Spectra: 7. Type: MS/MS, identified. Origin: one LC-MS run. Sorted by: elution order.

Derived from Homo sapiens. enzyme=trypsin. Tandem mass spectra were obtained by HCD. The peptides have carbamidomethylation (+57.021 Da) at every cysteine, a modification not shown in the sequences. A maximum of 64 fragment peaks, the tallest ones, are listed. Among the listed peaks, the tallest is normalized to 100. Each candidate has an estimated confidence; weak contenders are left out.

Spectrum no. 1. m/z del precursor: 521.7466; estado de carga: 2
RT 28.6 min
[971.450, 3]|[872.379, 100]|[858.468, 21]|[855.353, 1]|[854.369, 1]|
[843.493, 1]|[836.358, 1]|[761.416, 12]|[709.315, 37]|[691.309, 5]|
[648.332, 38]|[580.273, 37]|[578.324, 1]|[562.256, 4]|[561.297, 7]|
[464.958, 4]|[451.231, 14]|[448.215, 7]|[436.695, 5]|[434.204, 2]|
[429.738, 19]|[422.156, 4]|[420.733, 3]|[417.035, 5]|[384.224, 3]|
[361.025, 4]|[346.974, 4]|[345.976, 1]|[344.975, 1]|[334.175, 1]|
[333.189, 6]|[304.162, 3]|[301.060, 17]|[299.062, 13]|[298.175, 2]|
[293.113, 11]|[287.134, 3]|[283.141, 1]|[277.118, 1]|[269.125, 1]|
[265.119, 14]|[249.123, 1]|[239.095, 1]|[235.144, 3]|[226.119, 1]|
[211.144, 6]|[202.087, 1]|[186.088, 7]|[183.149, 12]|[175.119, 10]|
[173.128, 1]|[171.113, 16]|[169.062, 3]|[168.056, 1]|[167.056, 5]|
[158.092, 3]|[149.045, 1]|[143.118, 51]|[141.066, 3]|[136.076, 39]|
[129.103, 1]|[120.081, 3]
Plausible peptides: {"AVYEEFQ(deam)R": "99%"}
Peak labels:
120.081	imm(F)
136.076	imm(Y)
143.118	a2
158.092	y1-NH3
171.113	b2
175.119	y1
249.123	internal EF-CO
265.119	internal YE-CO
277.118	internal EF
287.134	y2-NH3
293.113	internal YE
304.162	y2
334.175	b3
422.156	internal YEE
434.204	y3-NH3
436.695	y6²⁺
451.231	y3
580.273	y4
691.309	y5-H2O
709.315	y5
854.369	y6-H2O
855.353	y6-NH3
872.379	y6
971.450	y7

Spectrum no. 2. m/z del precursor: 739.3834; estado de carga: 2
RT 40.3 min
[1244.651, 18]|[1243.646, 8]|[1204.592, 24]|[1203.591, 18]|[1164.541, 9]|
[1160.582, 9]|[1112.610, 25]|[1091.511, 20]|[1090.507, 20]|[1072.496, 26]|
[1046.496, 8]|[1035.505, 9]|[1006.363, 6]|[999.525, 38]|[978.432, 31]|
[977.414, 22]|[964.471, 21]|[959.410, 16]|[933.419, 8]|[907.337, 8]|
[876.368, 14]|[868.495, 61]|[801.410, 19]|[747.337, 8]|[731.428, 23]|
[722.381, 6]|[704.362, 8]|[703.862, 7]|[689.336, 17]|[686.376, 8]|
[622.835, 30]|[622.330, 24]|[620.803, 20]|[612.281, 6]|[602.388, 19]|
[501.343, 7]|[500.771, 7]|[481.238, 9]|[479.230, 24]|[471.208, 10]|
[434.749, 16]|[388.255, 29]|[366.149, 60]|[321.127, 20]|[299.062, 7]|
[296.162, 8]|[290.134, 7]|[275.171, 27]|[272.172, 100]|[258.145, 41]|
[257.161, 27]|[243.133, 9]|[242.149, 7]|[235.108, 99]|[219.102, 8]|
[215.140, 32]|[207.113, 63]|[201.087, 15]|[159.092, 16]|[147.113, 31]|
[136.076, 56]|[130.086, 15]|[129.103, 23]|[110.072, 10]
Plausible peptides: {"AYMLMHETILQK": "99%"}
Peak labels:
110.072	imm(H)
129.103	y1-H2O
130.086	y1-NH3
136.076	imm(Y)
147.113	y1
207.113	a2
215.140	internal TI
235.108	b2
242.149	internal LQ
257.161	y2-H2O
258.145	y2-NH3
275.171	y2
366.149	b3
388.255	y3
434.749	y7²⁺
479.230	b4
481.238	internal HETI
501.343	y4
602.388	y5
622.330	y10²⁺
622.835	y10²⁺ M+1
703.862	y11²⁺
704.362	y11²⁺ M+1
731.428	y6
747.337	b6
868.495	y7
876.368	b7
959.410	b8-H2O
977.414	b8
999.525	y8
1072.496	b9-H2O
1090.507	b9
1091.511	b9 M+1
1112.610	y9
1203.591	b10
1204.592	b10 M+1
1243.646	y10

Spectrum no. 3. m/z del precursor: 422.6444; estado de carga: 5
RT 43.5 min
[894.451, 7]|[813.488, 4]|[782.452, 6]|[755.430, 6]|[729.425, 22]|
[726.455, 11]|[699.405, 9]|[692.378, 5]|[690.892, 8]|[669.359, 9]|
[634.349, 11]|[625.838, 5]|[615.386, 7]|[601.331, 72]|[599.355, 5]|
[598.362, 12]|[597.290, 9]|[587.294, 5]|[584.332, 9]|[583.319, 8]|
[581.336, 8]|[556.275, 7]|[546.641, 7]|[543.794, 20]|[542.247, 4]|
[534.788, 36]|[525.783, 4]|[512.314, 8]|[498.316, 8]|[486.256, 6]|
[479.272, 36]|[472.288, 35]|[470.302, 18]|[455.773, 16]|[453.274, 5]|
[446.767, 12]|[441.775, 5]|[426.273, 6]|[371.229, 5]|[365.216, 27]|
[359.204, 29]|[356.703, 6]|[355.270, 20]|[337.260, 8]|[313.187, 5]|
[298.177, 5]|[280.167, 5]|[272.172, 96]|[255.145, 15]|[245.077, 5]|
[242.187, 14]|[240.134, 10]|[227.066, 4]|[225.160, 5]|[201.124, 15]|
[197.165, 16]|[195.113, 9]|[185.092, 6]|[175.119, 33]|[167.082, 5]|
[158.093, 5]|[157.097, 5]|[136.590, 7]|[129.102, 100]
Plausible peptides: {"KLLDQKPSLEDLKELSPR": "99%"}
Peak labels:
136.590	y2²⁺
157.097	internal PS-CO
158.093	y1-NH3
167.082	internal PS-H2O
175.119	y1
185.092	internal PS
201.124	internal SL
225.160	b2-NH3
227.066	internal ED-H2O
242.187	b2
245.077	internal ED
255.145	y2-NH3
272.172	y2
280.167	internal PSL-H2O
298.177	internal PSL
313.187	internal KPS
337.260	b3-H2O
355.270	b3
356.703	y6-NH3²⁺
359.204	y3
365.216	y6²⁺
371.229	internal LKE
426.273	internal KPSL
446.767	b8-H2O²⁺
453.274	b4-NH3
455.773	b8²⁺
470.302	b4
472.288	y4
479.272	y8²⁺
486.256	internal EDLK
512.314	b9²⁺
534.788	y9-H2O²⁺
542.247	internal PSLED
543.794	y9²⁺
546.641	b14³⁺
581.336	b5-NH3
583.319	y5-H2O
584.332	b15³⁺
598.362	b5
601.331	y5
625.838	b11-NH3²⁺
634.349	b11²⁺
690.892	b12²⁺
692.378	y12²⁺
726.455	b6
729.425	y6

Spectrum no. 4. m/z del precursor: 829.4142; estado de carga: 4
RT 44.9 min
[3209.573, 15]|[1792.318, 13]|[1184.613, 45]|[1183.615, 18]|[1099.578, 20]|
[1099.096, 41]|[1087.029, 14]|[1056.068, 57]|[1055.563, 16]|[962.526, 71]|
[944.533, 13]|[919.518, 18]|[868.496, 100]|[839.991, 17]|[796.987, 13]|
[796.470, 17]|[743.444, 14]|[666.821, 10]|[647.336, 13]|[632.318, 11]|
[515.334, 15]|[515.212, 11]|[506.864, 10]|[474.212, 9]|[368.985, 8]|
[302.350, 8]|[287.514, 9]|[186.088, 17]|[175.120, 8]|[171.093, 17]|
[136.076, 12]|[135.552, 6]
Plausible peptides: {"NASQGAGSSDTAASGESTGSGQRPPTIVLDLQVR": "90%"}
Peak labels:
175.120	y1
186.088	b2
515.334	y4
743.444	y6
796.470	y14²⁺
839.991	y15²⁺
868.496	y16²⁺
962.526	y18²⁺
1055.563	y20²⁺
1099.096	y21²⁺

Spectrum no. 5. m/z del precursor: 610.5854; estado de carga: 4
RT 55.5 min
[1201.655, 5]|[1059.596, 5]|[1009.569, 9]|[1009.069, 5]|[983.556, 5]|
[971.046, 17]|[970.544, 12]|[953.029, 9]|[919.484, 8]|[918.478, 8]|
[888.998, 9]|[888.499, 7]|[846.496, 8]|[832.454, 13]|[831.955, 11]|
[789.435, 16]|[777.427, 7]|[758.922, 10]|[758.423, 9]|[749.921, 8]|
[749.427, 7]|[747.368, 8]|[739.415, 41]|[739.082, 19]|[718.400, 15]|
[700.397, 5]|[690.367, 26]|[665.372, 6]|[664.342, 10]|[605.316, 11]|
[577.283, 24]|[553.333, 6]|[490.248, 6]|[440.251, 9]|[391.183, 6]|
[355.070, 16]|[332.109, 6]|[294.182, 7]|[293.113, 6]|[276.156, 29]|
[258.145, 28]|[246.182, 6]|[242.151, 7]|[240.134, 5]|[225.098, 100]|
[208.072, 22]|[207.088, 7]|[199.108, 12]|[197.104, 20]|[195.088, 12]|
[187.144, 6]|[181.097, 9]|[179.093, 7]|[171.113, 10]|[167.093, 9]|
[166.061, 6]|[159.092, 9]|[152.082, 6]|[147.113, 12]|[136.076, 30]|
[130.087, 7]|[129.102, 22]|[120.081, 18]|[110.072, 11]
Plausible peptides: {"SHPTIQLFWKAFHKLTLDEK": "99%"}
Peak labels:
110.072	imm(H)
120.081	imm(F)
129.102	y1-H2O
130.087	y1-NH3
147.113	y1
159.092	imm(W)
171.113	internal PT-CO
181.097	internal PT-H2O
197.104	a2
199.108	internal PT
207.088	b2-H2O
225.098	b2
242.151	internal IQ
258.145	y2-H2O
276.156	y2
391.183	y3
440.251	internal PTIQ
553.333	internal PTIQL
605.316	y5
664.342	b6
718.400	y6
739.082	y18³⁺
739.415	y18³⁺ M+1
749.427	a7
758.423	y12²⁺
758.922	y12²⁺ M+1
777.427	b7
831.955	y13²⁺
832.454	y13²⁺ M+1
846.496	y7
888.499	y14²⁺
888.998	y14²⁺ M+1
983.556	y8
1009.069	y16²⁺
1009.569	y16²⁺ M+1
1059.596	y17²⁺
1201.655	y10

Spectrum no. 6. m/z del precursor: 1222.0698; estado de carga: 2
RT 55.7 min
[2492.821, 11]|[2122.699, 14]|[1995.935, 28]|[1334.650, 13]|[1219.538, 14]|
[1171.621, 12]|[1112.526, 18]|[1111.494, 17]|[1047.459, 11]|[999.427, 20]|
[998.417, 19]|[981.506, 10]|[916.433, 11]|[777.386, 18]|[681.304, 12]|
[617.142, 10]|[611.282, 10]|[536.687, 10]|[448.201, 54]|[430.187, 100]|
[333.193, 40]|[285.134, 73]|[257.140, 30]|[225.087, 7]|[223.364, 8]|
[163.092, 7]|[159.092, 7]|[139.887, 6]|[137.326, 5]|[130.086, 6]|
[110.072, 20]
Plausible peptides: {"HFYPEELMTAIIGNTDYDWK": "99%"}
Peak labels:
110.072	imm(H)
130.086	y1-NH3
159.092	imm(W)
257.140	a2
285.134	b2
333.193	y2
430.187	b3-H2O
448.201	b3
611.282	y4
916.433	b7
998.417	y8
999.427	y8 M+1
1047.459	b8
1111.494	y9
1219.538	b10
1995.935	b17

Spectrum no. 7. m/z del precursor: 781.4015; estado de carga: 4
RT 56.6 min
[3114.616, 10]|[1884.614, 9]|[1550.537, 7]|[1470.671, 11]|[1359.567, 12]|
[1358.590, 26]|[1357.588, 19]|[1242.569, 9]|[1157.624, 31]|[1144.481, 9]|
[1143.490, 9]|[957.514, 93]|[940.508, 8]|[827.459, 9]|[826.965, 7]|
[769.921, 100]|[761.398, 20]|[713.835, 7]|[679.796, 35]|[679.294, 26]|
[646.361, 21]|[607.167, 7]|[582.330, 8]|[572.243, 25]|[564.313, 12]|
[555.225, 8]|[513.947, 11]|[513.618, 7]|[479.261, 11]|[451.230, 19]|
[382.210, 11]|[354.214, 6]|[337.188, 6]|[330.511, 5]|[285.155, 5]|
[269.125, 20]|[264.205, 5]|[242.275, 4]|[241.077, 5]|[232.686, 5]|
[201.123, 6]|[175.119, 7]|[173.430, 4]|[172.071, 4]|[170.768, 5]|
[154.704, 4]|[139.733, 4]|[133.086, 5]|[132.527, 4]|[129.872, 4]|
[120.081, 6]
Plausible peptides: {"FSIHWDQNDVDLIPNGISIPVDQTNKR with an M+1 precursor": "90%"}
Peak labels:
120.081	imm(F)
172.071	internal NG
175.119	y1
201.123	internal SI
269.125	internal PNG
285.155	internal NGI
382.210	internal IPNG
479.261	y8²⁺
513.618	y14³⁺
572.243	b9²⁺
582.330	internal PNGISI
646.361	y5
679.294	b11²⁺
679.796	b11²⁺ M+1
761.398	y6
769.921	y14²⁺
940.508	y17²⁺
957.514	y8
1143.490	b9
1157.624	y10
1242.569	b10
1357.588	b11
1358.590	b11 M+1
1470.671	b12